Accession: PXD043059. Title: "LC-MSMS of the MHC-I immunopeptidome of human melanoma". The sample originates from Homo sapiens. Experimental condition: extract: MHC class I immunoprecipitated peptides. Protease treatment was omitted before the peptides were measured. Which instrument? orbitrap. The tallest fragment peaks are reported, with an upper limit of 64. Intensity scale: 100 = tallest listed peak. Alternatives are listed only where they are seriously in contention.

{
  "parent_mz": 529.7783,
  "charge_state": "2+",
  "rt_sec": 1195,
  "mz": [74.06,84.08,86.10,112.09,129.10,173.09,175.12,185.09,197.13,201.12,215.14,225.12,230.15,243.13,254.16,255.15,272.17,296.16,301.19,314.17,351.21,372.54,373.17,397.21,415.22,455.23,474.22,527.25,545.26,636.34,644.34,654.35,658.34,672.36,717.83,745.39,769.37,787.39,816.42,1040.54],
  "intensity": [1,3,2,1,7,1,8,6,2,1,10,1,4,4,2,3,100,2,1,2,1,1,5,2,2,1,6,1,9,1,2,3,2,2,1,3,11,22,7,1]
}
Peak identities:
74.06 T immonium
84.08 K-NH3 immonium
86.10 L/I immonium
112.09 R-NH3 immonium
173.09 internal AT
175.12 y1
215.14 a2
225.12 b2-H2O
230.15 internal TK
243.13 b2
254.16 y2-H2O
255.15 y2-NH3
272.17 y2
296.16 b3-H2O
301.19 internal ATK
314.17 b3
373.17 internal KED
397.21 b4-H2O
415.22 b4
474.22 internal TKED
644.34 y5
654.35 b6-H2O
672.36 b6
745.39 y6
769.37 b7-H2O
787.39 b7
816.42 y7
Ranking:
* EIATKEDPR (almost certain)
Modifications: none
Formula: C44H75N13O17
Theoretical neutral mass: 1057.5404 Da
Error: +1.6 ppm
Intensity explained: 86%
Observed mass: 1057.542 Da
Order not fixed by the main ion series: E1-I2, K5-E6